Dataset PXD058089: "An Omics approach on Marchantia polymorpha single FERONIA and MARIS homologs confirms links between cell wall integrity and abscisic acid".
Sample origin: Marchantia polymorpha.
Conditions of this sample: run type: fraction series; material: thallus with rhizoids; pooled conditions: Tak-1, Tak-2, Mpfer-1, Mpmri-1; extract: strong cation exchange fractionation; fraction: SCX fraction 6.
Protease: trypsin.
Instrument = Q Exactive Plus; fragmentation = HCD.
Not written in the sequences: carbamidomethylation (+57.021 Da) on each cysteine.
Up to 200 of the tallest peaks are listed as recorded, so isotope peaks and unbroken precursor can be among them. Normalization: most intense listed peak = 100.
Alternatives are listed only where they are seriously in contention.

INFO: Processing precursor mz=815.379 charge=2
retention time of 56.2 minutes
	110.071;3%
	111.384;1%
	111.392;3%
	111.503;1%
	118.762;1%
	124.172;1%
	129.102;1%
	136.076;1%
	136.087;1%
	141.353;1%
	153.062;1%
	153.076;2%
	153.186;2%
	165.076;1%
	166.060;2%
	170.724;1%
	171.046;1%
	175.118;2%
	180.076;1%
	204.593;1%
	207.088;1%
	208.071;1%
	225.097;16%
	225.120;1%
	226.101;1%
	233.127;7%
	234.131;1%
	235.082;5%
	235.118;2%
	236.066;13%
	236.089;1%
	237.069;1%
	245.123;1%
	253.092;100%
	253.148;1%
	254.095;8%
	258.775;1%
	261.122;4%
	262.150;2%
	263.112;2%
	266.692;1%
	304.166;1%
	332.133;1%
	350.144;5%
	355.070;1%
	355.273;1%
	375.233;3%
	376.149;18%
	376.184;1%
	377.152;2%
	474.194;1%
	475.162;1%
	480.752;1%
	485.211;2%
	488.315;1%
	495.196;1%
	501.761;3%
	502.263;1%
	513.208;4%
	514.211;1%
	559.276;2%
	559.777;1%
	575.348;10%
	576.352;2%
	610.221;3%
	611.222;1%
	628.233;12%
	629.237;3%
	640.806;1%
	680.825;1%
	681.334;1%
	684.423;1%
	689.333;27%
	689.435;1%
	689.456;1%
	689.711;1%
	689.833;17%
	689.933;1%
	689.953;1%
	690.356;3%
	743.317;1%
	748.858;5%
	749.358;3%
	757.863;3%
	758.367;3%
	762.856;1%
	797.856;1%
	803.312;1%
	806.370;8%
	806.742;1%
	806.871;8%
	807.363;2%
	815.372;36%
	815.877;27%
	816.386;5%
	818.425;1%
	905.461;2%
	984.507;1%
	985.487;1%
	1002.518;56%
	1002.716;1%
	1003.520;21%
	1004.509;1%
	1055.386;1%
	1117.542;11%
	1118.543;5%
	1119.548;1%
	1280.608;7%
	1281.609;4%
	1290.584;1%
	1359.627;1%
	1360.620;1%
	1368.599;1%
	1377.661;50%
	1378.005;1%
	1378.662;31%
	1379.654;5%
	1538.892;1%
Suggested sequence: DHPYDPSQDSILSR
Confidence: 99%
Close rivals: none
Mods: none | Molecular formula: C69H104N20O26 | Monoisotopic mass: 1628.7431 Da | Intensity explained: 86% | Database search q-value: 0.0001 | Species: Marchantia polymorpha | Order not fixed by the main ion series: Q8-D9
Peak identities: [(110.071, "H immonium"), (136.076, "Y immonium"), (175.118, "y1"), (225.097, "a2"), (226.101, "a2 iso1"), (233.127, "int. PY-28"), (234.131, "int. PY-28 iso1"), (235.082, "b2-18"), (235.118, "int. HP"), (245.123, "y2-17"), (253.092, "b2"), (254.095, "b2 iso1"), (261.122, "int. PY"), (262.150, "y2"), (332.133, "b3-18"), (350.144, "b3"), (375.233, "y3"), (376.149, "int. PYD"), (377.152, "int. PYD iso1"), (485.211, "a4"), (488.315, "y4"), (495.196, "b4-18"), (501.761, "y9^2"), (502.263, "y9^2 iso1"), (513.208, "b4"), (514.211, "b4 iso1"), (559.276, "y10^2"), (559.777, "y10^2 iso1"), (575.348, "y5"), (576.352, "y5 iso1"), (610.221, "b5-18"), (611.222, "b5-18 iso1"), (628.233, "b5"), (629.237, "b5 iso1"), (640.806, "y11^2"), (680.825, "y12-17^2"), (689.333, "y12^2"), (748.858, "y13-18^2"), (749.358, "y13-18^2 iso1"), (757.863, "y13^2"), (758.367, "y13^2 iso1"), (806.370, "parent-18^2"), (806.871, "parent-18^2 iso1"), (815.372, "parent^2"), (815.877, "parent^2 iso1"), (816.386, "parent^2 iso2"), (818.425, "y7"), (905.461, "y8"), (984.507, "y9-18"), (985.487, "y9-17"), (1002.518, "y9"), (1003.520, "y9 iso1"), (1117.542, "y10"), (1118.543, "y10 iso1"), (1119.548, "y10 iso2"), (1280.608, "y11"), (1281.609, "y11 iso1"), (1360.620, "y12-17"), (1368.599, "b12"), (1377.661, "y12"), (1378.662, "y12 iso1")]